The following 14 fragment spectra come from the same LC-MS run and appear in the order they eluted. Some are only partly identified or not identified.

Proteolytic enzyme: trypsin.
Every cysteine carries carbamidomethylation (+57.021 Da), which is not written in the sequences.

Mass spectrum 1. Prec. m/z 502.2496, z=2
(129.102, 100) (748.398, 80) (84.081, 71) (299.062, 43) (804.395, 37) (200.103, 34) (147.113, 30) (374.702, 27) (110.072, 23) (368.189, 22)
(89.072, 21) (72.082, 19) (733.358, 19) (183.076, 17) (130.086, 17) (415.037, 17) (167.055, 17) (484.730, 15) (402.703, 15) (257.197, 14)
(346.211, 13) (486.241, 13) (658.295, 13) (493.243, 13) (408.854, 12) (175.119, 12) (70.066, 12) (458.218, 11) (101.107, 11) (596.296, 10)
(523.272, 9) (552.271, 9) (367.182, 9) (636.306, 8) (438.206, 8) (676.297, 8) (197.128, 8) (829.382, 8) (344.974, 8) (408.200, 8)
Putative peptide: AQAHIDAGAK plus a sodium ion in place of a proton (+21.982 Da), site not determined
Confidence: 90%
Assigned peaks:
- 129.10: y1-H2O
- 84.08: Imm-K-NH3
- 804.40: y8
- 200.10: b2
- 147.11: y1
- 110.07: Imm-H
- 733.36: y7
- 183.08: b2-NH3
- 130.09: y1-NH3
- 402.70: y8++
- 346.21: y4
- 658.30: b6
- 493.24: parent-H2O++
- 458.22: y9-NH3++
- 101.11: Imm-K
- 596.30: y6
- 367.18: y7++
- 408.20: b4

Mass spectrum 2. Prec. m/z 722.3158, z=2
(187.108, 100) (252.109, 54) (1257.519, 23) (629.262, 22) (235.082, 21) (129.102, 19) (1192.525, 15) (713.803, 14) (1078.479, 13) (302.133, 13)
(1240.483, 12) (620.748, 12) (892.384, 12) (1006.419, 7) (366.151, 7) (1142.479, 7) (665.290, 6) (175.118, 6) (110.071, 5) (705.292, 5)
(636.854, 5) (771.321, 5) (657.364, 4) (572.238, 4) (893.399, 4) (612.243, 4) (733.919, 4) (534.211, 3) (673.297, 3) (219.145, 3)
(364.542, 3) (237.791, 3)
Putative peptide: NHNGQGYKDQDPA
Confidence: 99%
Assigned peaks:
- 187.11: y2
- 252.11: b2
- 1257.52: b11
- 629.26: b11++
- 235.08: b2-NH3
- 1192.53: y11
- 713.80: parent-NH3++
- 1078.48: y10
- 302.13: y3
- 1240.48: b11-NH3
- 620.75: b11-NH3++
- 366.15: b3
- 665.29: y12++
- 110.07: Imm-H
- 771.32: b7
- 893.40: y8
- 534.21: b5-NH3

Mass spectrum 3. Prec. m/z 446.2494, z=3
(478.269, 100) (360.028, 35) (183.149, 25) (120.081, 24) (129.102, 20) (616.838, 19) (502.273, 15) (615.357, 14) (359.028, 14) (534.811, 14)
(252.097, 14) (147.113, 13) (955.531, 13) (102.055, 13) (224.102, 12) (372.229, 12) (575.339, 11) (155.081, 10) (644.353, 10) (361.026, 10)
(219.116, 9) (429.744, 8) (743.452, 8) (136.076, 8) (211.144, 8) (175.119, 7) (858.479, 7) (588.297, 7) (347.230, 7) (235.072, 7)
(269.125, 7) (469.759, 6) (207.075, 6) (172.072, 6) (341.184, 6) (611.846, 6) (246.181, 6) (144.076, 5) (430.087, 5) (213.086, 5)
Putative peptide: NGPLPDKLQQAR
Confidence: 99%
Assigned peaks:
- 478.27: y8++
- 183.15: int PL-CO
- 502.27: y4
- 615.36: y5
- 534.81: y9++
- 252.10: b3-NH3
- 955.53: y8
- 372.23: y6++
- 155.08: int GP
- 429.74: y7++
- 743.45: y6
- 211.14: int PL
- 175.12: y1
- 858.48: y7
- 269.13: b3
- 469.76: y8-NH3++
- 172.07: b2
- 341.18: int PDK
- 611.85: y11++
- 144.08: a2
- 213.09: int PD

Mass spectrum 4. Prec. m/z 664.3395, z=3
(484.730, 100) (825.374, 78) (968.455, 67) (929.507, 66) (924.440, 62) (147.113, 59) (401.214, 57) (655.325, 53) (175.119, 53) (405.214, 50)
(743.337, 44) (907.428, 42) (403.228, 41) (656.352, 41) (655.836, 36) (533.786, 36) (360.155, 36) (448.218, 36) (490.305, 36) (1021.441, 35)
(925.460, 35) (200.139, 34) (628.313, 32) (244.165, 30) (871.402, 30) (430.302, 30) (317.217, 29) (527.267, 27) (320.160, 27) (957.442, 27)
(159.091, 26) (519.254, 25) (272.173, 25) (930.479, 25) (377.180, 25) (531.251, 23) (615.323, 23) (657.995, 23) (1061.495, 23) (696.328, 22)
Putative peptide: ERGITISTAHVEYQTER via the M+1 peak
Confidence: 90%
Assigned peaks:
- 825.37: y6
- 929.51: b9
- 924.44: y7
- 175.12: y1
- 405.21: y3
- 907.43: y7-NH3
- 533.79: b10++
- 531.25: y8++
- 658.00: parent-H2O+++
- 1061.50: y8
- 696.33: y5

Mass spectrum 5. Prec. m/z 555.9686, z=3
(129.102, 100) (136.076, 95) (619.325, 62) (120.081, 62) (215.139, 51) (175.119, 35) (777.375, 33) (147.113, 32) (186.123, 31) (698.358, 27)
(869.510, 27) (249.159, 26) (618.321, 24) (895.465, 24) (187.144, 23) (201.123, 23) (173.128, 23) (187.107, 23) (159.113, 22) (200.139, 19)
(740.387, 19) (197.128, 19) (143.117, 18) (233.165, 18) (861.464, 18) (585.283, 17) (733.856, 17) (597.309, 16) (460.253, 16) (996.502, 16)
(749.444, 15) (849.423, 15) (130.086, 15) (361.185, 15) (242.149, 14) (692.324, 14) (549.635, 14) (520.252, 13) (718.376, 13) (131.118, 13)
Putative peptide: ELGKPESLITHVADR via the M+1 peak
Confidence: 90%
Assigned peaks:
- 619.33: y11++
- 215.14: a2
- 175.12: y1
- 698.36: y6
- 597.31: y5
- 460.25: y4
- 361.19: y3
- 549.64: parent-H2O+++

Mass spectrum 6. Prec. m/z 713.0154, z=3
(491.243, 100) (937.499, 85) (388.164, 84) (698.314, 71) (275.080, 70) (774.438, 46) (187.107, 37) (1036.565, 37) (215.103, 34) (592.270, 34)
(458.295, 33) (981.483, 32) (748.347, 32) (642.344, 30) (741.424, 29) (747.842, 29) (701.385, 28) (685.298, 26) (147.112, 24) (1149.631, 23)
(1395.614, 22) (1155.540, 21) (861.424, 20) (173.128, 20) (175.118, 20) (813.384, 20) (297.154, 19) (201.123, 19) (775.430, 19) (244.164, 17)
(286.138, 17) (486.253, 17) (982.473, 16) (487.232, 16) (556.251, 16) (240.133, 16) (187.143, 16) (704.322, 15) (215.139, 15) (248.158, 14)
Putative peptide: DVAEKVVPDSDPAKEMYSR via the M+1 peak
Confidence: 99%
Assigned peaks:
- 491.24: y8++
- 698.31: y12++
- 187.11: a2
- 215.10: b2
- 592.27: y10++
- 981.48: y8
- 748.35: y13++ isotope
- 642.34: b6
- 741.42: b7
- 747.84: y13++
- 685.30: y5
- 1395.61: y12
- 1155.54: b11
- 861.42: y15++
- 175.12: y1
- 813.38: y6
- 286.14: b3
- 556.25: y4

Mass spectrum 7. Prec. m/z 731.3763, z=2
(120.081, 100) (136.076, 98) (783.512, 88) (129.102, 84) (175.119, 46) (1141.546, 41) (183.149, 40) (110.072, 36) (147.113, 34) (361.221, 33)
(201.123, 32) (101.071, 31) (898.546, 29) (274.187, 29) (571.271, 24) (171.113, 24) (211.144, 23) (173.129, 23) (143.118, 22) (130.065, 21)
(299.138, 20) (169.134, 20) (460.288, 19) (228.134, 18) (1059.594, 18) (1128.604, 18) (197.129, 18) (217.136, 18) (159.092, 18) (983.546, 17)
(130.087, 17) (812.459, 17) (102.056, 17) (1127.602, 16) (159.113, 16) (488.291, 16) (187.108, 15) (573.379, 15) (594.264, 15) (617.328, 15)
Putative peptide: FGDNEDPLLVSVR via the M+1 peak
Confidence: 99%
Assigned peaks:
- 120.08: Imm-F
- 783.51: y7
- 175.12: y1
- 361.22: y3
- 898.55: y8
- 274.19: y2
- 460.29: y4
- 102.06: Imm-E
- 573.38: y5

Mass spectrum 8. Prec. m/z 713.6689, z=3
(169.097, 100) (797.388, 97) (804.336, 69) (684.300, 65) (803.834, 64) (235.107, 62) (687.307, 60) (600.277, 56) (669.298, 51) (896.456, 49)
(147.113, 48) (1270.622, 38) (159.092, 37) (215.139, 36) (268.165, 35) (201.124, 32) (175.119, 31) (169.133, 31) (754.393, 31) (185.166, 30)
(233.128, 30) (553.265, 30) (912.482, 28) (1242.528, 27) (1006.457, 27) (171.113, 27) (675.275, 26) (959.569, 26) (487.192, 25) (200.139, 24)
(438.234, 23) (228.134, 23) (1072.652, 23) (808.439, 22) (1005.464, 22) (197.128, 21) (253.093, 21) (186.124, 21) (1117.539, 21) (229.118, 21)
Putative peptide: HDSFISPTGDGQVIMDFSGK via the M+1 peak
Confidence: 99%
Assigned peaks:
- 797.39: y7
- 684.30: y6
- 687.31: b6
- 600.28: b5
- 669.30: b6-H2O
- 896.46: y8
- 147.11: y1
- 553.27: y5
- 1242.53: b12
- 487.19: b4
- 438.23: y4
- 253.09: b2
- 186.12: y2-H2O

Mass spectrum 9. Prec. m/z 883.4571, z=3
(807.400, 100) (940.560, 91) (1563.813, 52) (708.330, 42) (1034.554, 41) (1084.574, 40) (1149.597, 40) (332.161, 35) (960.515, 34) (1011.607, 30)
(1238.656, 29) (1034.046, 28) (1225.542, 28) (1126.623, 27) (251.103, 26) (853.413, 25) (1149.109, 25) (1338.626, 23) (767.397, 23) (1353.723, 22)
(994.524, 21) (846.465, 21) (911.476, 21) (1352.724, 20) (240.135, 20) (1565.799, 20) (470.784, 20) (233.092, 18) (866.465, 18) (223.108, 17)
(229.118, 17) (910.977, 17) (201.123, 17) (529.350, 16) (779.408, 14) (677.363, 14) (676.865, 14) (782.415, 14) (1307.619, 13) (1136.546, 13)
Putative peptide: YSVETFVEKPNPEDAPSDLAIIGR via the M+1 peak
Confidence: 80%
Assigned peaks:
- 1034.55: y19++
- 1149.60: y21++
- 332.16: b3-H2O
- 1238.66: y12-H2O
- 251.10: b2
- 1353.72: y13
- 911.48: y17++
- 233.09: b2-H2O
- 223.11: a2
- 529.35: y5
- 677.36: y13++

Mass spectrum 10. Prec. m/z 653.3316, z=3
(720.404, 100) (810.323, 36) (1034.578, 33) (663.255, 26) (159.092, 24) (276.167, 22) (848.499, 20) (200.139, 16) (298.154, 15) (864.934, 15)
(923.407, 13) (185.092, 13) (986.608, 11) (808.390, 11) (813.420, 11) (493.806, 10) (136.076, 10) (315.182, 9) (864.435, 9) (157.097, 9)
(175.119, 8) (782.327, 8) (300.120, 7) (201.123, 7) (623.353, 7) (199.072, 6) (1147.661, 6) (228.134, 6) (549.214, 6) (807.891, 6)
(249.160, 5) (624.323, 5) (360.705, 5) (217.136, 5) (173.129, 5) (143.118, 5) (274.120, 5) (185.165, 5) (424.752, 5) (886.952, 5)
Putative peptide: NLIEDSVVYRDLFDTR via the M+3 peak
Confidence: 50%
Next best: N[Deamidated]LIEDSVVYRDLFDTR via the M+2 peak, probability 15%
Deamidation and a 13C precursor both add about 1 Da.
Assigned peaks, taking the likeliest candidate:
- 276.17: y2
- 200.14: a2
- 864.93: y14++ isotope
- 808.39: y13++ isotope
- 136.08: Imm-Y
- 864.44: y14++
- 175.12: y1
- 228.13: b2
- 807.89: y13++

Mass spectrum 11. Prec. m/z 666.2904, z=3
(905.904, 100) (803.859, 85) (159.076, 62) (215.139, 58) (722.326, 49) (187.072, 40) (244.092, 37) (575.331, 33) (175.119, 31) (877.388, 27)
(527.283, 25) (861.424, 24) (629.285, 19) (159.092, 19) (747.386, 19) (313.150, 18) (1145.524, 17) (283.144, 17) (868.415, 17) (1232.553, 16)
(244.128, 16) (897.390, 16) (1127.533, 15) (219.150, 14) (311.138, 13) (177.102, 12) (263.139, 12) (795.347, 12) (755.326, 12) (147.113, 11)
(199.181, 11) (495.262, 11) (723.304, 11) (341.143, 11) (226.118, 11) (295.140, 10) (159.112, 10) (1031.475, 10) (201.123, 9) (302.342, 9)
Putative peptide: unidentified

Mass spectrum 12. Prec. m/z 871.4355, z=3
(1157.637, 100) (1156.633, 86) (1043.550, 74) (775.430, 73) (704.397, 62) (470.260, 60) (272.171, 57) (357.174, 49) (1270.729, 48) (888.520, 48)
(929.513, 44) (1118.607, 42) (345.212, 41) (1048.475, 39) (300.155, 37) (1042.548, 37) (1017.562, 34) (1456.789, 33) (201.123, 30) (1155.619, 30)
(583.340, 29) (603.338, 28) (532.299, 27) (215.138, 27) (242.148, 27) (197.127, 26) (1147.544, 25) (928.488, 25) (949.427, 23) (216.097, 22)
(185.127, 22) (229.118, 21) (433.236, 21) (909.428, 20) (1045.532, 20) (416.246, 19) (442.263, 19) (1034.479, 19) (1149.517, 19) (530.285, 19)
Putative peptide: LGEYLDEEVVTNMTEIATAVNATK via the M+1 peak
Confidence: 98%
Assigned peaks:
- 775.43: y8
- 704.40: y7
- 888.52: y9
- 1118.61: y11
- 1048.48: b9
- 300.16: b3
- 1017.56: y10
- 603.34: y6
- 532.30: y5
- 1147.54: b10
- 949.43: b8
- 433.24: y4

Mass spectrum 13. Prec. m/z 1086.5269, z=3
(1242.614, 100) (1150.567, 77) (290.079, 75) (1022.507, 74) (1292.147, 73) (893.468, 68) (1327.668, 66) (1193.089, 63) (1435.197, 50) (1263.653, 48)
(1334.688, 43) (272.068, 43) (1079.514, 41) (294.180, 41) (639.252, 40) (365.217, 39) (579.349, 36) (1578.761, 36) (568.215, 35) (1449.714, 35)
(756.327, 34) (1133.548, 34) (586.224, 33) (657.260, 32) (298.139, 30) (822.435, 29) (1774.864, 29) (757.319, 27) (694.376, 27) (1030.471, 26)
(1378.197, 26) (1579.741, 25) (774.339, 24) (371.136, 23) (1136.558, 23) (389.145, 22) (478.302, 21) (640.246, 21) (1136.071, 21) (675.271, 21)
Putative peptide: ECVNTAVVNIVNGTSVEDALQEAQDTLAFK with a sodium ion in place of a proton (+21.982 Da); the site is not settled
Confidence: 90%
Assigned peaks:
- 1242.61: y23++
- 1150.57: y10
- 290.08: b2
- 1022.51: y9
- 1292.15: y24++
- 893.47: y8
- 1327.67: y25++
- 1193.09: y22++
- 1435.20: y27++
- 1263.65: y11
- 1334.69: y12
- 272.07: b2-H2O
- 1079.51: y20++
- 294.18: y2
- 365.22: y3
- 579.35: y5
- 1449.71: y13
- 756.33: b7-H2O
- 1133.55: y10-NH3
- 586.22: b5-H2O
- 657.26: b6-H2O
- 822.44: y7
- 757.32: b7-NH3
- 694.38: y6
- 1378.20: y26++
- 774.34: b7
- 371.14: b3-H2O
- 389.15: b3
- 478.30: y4
- 1136.07: y21++
- 675.27: b6

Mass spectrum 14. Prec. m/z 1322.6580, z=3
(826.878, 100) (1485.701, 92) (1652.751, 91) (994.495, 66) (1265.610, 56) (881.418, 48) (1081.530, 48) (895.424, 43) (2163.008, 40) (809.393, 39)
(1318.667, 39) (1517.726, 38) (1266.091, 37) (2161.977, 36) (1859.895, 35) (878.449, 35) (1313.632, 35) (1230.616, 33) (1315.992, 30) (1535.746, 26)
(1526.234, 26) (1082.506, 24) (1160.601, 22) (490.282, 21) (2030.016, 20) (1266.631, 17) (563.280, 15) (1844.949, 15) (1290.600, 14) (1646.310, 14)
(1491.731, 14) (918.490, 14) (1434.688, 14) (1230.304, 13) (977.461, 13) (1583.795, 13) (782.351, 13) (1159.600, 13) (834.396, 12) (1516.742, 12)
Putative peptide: IPFFNFEVPTELPGVDPAILDPRDTYADAAEWETK via the M+2 peak
Confidence: 60%
Assigned peaks:
- 826.88: y14++
- 1485.70: y27++
- 1652.75: y14
- 994.50: b8
- 1265.61: y23++
- 1081.53: y19++
- 895.42: b7
- 1313.63: y24-NH3++
- 1315.99: parent-H2O+++
- 1526.23: y28-H2O++
- 563.28: y4
- 977.46: b8-NH3
- 782.35: int PFFNFE
- 834.40: y7